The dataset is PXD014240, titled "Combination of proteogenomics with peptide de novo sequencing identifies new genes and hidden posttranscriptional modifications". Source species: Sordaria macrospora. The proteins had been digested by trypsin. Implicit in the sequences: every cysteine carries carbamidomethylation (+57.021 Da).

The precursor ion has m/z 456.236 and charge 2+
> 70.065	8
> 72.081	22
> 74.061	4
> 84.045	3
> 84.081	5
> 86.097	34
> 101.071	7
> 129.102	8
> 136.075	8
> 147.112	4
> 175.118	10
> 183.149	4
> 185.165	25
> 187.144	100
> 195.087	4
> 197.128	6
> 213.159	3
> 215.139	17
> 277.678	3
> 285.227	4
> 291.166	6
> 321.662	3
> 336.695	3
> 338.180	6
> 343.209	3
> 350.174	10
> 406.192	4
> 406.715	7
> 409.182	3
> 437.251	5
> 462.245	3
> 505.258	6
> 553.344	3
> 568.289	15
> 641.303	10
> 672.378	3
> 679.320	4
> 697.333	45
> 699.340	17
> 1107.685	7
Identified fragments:
- 175.12: y1
- 338.18: y2
- 437.25: y3
- 568.29: y4
- 697.33: y5
- 215.14: b2
- 679.32: y5-H2O
- 197.13: b2-H2O
- 74.06: a1
- 187.14: a2
- 72.08: imm. V
- 84.05: imm. E-H2O
- 86.10: imm. L/I
- 136.08: imm. Y
Match: TIEMVYR (0.99)
Elemental formula: C40H66N10O12S; Taxon: Sordaria macrospora; Neutral mass: 910.457 Da